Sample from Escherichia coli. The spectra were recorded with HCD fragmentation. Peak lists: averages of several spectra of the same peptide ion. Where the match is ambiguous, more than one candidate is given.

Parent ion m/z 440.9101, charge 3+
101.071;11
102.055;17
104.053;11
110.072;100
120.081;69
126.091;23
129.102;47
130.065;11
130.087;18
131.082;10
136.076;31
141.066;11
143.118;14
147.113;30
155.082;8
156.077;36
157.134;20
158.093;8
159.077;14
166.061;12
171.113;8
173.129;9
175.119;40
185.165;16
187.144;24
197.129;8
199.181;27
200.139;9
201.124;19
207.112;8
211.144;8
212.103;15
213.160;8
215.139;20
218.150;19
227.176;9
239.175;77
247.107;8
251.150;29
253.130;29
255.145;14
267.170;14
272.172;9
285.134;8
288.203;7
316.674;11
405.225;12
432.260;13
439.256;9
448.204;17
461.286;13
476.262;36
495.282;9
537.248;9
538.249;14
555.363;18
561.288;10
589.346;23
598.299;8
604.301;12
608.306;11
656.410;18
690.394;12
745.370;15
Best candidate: IHPLIDALDDAK
P(correct): 0.99
Modified residues: none
Elemental formula: C59H97N15O19
Matched intensity: 26%
Protein match: Aconitate hydratase B (acnB, P36683)
Protein positions: 99-110
Species: Escherichia coli
Residues whose order the peaks leave open: I1-H2, P3-L4, I5-A7
Assignments: imm. H (110.072) | y1-H2O (129.102) | y1 (147.113) | b2 (251.150) | y2 (218.150) | y2-NH3 (201.124) | y1-NH3 (130.087) | y4 (448.204) | b4 (461.286) | y5 (561.288) | y2-H2O (200.139) | int. PLID (439.256)